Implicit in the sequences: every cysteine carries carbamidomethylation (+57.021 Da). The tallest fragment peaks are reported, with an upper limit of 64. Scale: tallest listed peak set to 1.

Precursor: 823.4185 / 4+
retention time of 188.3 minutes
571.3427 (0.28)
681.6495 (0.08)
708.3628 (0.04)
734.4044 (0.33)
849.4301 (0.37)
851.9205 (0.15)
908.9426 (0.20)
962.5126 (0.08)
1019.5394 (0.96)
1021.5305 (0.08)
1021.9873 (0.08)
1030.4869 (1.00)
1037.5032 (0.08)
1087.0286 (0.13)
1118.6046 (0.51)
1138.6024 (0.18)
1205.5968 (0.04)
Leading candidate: IGDKFTFSTAHPLTEGNQDIVGIDYPDLVK
Estimated probability: 0.90
Modified residues: none | Elemental formula: C149H228N36O48 | Mass error: -1.8 ppm | Bonds covered: 11 of 29 | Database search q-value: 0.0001 | Protein match: Pyruvate kinase (pykA, Q88N54) | Position in protein: 88-117 | Taxon: Pseudomonas putida | Precursor neutral mass: 3289.645 Da | Residues whose order the peaks leave open: I1-H11, P12-L13, T14-G16, Q18-D19, P26-K30
Fragment matches:
571.34 → y5
708.36 → b13^2
734.40 → y6
849.43 → y7
851.92 → b16^2
908.94 → b17^2
962.51 → y8
1019.54 → y9
1030.49 → b19^2
1087.03 → b20^2
1118.60 → y10
1205.60 → b11

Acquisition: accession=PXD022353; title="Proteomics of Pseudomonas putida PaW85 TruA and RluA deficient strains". Sample organism: Pseudomonas putida KT2440. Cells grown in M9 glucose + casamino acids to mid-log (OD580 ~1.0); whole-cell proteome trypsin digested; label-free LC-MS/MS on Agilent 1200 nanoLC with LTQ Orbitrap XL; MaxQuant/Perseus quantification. Conditions of this sample: strain: PaW85 (KT2440 isogenic); material: whole cells; genotype: truA deletion; medium: M9 glucose + casamino acids; time: mid-log phase. The protease here was trypsin. Measured on LTQ Orbitrap XL.